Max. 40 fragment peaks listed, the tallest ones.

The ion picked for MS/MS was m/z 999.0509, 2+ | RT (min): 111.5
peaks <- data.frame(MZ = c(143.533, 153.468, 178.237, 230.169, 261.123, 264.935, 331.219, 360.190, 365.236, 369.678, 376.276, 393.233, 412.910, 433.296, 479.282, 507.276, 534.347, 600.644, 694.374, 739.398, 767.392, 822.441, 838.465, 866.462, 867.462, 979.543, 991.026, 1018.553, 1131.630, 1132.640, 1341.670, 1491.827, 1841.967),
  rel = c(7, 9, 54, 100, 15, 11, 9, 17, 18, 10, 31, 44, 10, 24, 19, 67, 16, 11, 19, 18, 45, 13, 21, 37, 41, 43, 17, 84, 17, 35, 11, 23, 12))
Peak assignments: y1 +K[TMT6plex] = 376.276, y2 +G = 433.296, y3 +T = 534.347, y4 +C[Carbamidomethyl] = 694.374, y7 +PVQ = 1018.553, y8 +L = 1131.630, b1 +[TMT6plex]-Y = 393.233, b2 +N = 507.276, b4 +PY = 767.392, b5 +V = 866.462, b6 +L = 979.543, a1 = 365.236, a2 = 479.282, a4 = 739.398, a5 = 838.465, internal PY = 261.123, internal PYV = 360.190, tag ion = 230.169
Top candidate: [TMT6plex]-YNPYVLPVQC[Carbamidomethyl]TGK[TMT6plex] (firm)
Mods: a TMT 6/10/11-plex tag on the N-terminus, carbamidomethylation on C10 and a TMT 6/10/11-plex tag on K13
Molecular formula: C86[13C]8H147N19[15N]2O24S
Calculated mass: 1996.0858 Da
Precursor error: +0.7 ppm
Intensity explained: 70%
Bond coverage: 9 of 12
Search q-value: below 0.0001
Protein: Sodium/potassium-transporting ATPase subunit beta (ATP1B1, A0ABI7W9M3)
Taxon: Felis catus
Observed mass: 1996.087 Da

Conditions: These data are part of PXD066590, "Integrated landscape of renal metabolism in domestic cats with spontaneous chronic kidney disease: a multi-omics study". The sample was prepared from Felis catus. Experimental condition: material: kidney cortex. Proteolysis: trypsin. Acquisition instrument: Orbitrap Fusion Lumos.